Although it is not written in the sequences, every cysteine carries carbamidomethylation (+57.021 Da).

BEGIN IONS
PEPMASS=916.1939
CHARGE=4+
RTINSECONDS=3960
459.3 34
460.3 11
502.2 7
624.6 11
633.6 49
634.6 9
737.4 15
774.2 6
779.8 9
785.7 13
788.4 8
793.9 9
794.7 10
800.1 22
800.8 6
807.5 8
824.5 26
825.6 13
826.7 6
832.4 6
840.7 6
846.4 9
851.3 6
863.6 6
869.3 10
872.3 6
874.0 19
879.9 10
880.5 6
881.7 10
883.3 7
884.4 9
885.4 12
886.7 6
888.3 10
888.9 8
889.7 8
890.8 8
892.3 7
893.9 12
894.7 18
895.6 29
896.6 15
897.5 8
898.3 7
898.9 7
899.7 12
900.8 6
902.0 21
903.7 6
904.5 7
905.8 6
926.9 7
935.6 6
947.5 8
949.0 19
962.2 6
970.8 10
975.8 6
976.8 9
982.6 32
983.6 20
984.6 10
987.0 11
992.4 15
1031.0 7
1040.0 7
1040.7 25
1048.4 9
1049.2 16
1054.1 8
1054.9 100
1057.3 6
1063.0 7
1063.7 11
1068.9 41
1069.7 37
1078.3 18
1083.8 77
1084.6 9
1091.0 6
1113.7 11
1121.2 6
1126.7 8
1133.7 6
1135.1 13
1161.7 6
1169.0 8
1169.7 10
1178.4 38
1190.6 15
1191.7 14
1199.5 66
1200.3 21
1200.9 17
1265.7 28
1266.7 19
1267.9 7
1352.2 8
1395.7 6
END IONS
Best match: GDNQSPIELHTKDIK(+43.01)HDPSLQPWSASYDPGSAK - 20%; GDNQSPIELHTK(+43.01)DIKHDPSLQPWSASYDPGSAK - 10%
Same sequence; the site is what is uncertain.
Measured neutral mass: 3660.746 Da
Fragment annotation for the first candidate: y_5 at 459.3 | y_5 M+1 at 460.3 | b_5 at 502.2 | y_12++ at 633.6 | y_7 at 737.4 | y_8-NH3 at 807.5 | y_8 at 824.5 | y_8 M+1 at 825.6 | y_9 at 895.6 | y_9 M+1 at 896.6 | y_10 at 982.6 | y_10 M+1 at 983.6 | a_10 at 1063.7 | b_28+++ at 1068.9 | b_21++ at 1199.5 | y_12 at 1265.7 | y_12 M+1 at 1266.7

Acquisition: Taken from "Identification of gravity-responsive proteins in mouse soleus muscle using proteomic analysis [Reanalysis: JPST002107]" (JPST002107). The biological material was derived from Mus musculus. The sample: strain: C57BL/6J; material: soleus muscle; treatment: hypergravity. For digestion, trypsin was used. The data come from LTQ Orbitrap Elite. Fragment tolerance: 0.5 m/z.